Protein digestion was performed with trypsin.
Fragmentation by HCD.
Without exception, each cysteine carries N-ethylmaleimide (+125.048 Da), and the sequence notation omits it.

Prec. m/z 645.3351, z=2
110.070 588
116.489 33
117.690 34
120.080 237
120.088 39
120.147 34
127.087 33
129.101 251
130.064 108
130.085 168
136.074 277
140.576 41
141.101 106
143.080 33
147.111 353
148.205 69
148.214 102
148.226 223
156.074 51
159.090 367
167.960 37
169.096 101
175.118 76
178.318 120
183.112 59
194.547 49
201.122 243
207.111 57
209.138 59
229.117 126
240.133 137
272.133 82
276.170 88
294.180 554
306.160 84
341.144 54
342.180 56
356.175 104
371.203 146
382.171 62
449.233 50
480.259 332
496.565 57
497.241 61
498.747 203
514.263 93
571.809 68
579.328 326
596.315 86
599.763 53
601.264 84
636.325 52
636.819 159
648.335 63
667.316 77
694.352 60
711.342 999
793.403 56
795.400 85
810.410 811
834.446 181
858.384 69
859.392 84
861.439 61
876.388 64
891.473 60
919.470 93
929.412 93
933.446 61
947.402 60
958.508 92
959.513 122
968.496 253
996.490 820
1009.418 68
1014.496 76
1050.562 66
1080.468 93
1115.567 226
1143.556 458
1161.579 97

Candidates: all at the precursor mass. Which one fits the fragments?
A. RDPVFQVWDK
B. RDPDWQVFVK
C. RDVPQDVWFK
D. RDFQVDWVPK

The answer is RDVPQDVWFK, option C.

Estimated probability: 0.99
Annotated peaks: 147.111 = y_1 | 294.180 = y_2 | 480.259 = y_3 | 579.328 = y_4 | 694.352 = y_5 | 919.470 = y_7 | 272.133 = b_2 | 371.203 = b_3 | 596.315 = b_5 | 711.342 = b_6 | 356.175 = b_6²⁺ | 810.410 = b_7 | 996.490 = b_8 | 498.747 = b_8²⁺ | 1143.556 = b_9 | 129.101 = y_1-H2O | 130.085 = y_1-NH3 | 276.170 = y_2-H2O | 968.496 = a_8 | 1115.567 = a_9 | 636.325 = p-H2O²⁺ | 636.819 = p-NH3²⁺ | 341.144 = internal-PQD | 120.080 = Imm-F | 159.090 = Imm-W